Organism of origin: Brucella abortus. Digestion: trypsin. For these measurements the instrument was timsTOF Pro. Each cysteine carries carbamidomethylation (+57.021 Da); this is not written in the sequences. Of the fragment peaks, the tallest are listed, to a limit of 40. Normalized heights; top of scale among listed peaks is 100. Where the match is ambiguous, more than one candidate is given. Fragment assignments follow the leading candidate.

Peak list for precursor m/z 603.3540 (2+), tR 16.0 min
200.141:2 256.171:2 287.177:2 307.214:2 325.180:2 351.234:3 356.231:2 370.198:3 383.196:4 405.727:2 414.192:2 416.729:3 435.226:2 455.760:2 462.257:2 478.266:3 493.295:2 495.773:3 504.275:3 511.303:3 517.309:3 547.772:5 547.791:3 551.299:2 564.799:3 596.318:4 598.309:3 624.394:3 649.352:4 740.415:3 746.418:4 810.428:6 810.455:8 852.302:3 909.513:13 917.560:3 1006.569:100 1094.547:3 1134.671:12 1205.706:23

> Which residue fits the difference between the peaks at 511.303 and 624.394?
A difference of 113.091 is observed; it matches leucine or isoleucine (L/I), residue mass 113.084.

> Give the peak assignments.
511.303,y4
624.394,y5 +I
810.455,y7 +AD
405.727,y7++
909.513,y8 +V
1006.569,y9 +P
1134.671,y10 +K
200.141,b2 +AK
356.231,y3-H2O
493.295,y4-H2O
1205.706,prec
383.196,internal PVAD

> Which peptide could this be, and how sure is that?
AKPVADIHLNK
P(correct): 0.99

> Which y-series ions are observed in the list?
y4, y5, y7, y8, y9 and y10.

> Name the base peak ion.
The peak at m/z 1006.569 is y9: the last 9 residues (PVADIHLNK), charge 1+.